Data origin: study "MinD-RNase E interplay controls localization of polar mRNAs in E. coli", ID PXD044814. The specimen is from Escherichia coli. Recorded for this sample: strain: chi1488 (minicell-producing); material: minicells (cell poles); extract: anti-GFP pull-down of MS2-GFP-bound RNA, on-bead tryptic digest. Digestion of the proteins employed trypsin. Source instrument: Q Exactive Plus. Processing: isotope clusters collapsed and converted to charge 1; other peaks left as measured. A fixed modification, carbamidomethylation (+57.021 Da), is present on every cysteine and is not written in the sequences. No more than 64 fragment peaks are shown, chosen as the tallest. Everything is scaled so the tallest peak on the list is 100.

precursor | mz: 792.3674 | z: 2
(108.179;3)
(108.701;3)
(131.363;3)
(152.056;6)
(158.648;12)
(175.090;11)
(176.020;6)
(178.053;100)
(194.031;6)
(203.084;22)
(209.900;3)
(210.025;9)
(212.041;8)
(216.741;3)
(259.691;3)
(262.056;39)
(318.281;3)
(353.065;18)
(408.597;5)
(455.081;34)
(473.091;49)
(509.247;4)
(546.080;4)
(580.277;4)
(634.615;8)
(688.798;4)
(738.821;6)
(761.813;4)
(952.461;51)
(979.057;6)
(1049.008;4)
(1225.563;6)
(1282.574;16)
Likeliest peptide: AMVGGSEPQFAGYNR - high, 90%
Modified residues: none
Formula: C68H102N20O22S
Calculated mass: 1582.7198 Da
Error: +0.3 ppm
Backbone bonds with an ion: 6 of 14
Protein: Penicillin-binding protein 1B (mrcB, P02919)
Neutral mass: 1582.720 Da
Order taken from the database: A1-M2, G5-E7, P8-F10, G12-R15
Ion assignments: a2 175.090, b2 203.084, y4 509.247, y5 580.277, y8 952.461, y11 1225.563, y12 1282.574